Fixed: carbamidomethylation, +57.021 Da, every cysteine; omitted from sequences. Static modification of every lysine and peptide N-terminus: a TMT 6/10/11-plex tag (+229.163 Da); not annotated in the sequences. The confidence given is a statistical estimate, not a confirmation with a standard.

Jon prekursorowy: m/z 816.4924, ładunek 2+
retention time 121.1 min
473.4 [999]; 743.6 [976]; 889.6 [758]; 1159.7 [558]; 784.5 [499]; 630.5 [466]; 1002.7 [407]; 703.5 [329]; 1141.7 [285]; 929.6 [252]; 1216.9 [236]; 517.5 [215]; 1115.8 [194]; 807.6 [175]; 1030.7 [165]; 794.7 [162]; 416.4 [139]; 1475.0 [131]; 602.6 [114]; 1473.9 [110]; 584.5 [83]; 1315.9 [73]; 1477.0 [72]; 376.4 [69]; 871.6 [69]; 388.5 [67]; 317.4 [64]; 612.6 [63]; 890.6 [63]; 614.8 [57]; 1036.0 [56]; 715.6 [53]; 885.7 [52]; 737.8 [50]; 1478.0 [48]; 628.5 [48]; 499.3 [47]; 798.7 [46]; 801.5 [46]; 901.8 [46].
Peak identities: {"317.4": "b1", "376.4": "y1", "388.5": "a2", "416.4": "b2", "473.4": "y2", "499.3": "b3-H2O", "517.5": "b3", "584.5": "y3-H2O", "602.6": "y3 or a4", "612.6": "b4-H2O", "630.5": "b4", "703.5": "y4", "715.6": "a5", "743.6": "b5", "807.6": "prec-H2O^2", "871.6": "y5-H2O", "889.6": "y5", "890.6": "y5 13C", "901.8": "a6", "929.6": "b6", "1002.7": "y6", "1030.7": "b7", "1115.8": "y7", "1141.7": "b8-H2O", "1159.7": "b8", "1216.9": "y8", "1315.9": "y9"}
Best candidate: SVTLIWTEPK (very strong, 99%)
Error: +0.2 ppm | Share of listed intensity explained: 83% | Backbone bonds with an ion: 9 of 9 | Protein: Titin (Ttn, A2ASS6) | Location: 22078-22087 | Protein's organism: Mus musculus | Measured neutral mass: 1630.970 Da | Termini: one end was not made by the enzyme | Order taken from the database: none

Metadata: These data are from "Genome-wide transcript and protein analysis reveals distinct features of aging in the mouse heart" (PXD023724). The sample under study is from Mus musculus. The sample: strain: Diversity Outbred; material: heart; mixed in run: 10 mice of ages 6, 12 and 18 months, both sexes. The proteins had been digested by trypsin. Spectra were acquired by CID fragmentation; the instrument was Orbitrap Fusion. MS2 resolution: low (0.5 m/z tolerance).